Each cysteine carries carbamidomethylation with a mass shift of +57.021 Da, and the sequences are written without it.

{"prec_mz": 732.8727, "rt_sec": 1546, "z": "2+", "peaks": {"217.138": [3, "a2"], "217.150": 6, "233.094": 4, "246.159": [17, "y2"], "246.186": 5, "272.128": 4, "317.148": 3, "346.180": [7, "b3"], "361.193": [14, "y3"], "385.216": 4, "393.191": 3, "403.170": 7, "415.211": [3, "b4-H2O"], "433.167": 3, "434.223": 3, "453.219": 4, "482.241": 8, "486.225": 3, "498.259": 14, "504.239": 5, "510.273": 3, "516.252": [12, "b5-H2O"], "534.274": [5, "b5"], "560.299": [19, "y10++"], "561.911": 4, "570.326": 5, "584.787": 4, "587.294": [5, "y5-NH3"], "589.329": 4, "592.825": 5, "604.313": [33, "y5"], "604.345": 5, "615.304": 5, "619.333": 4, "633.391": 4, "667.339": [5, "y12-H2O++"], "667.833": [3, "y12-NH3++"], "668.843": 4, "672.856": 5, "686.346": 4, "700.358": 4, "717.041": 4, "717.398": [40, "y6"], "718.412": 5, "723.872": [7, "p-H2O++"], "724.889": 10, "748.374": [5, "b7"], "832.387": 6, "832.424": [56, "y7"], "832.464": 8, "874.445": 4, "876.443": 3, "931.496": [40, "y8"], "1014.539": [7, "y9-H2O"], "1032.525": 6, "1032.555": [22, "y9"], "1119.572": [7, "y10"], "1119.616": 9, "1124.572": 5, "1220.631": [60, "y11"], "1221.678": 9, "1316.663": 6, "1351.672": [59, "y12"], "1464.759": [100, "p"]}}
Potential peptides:
- IMTSTVDIKDDAR, high
Elemental formula: C60H105N17O23S; Share of listed intensity explained: 72%; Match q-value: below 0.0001; Order not fixed by the main ion series: K9-D10, A12-R13

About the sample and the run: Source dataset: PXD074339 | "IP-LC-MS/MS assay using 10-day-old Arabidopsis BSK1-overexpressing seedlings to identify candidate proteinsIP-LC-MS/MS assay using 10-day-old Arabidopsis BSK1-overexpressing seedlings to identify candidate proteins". Sample from Arabidopsis thaliana. Conditions of this sample: material: seedlings; time: 10 days; extract: anti-GFP immunoprecipitation. The digesting enzyme was trypsin. Spectra were acquired by CID fragmentation; the instrument was timsTOF Pro.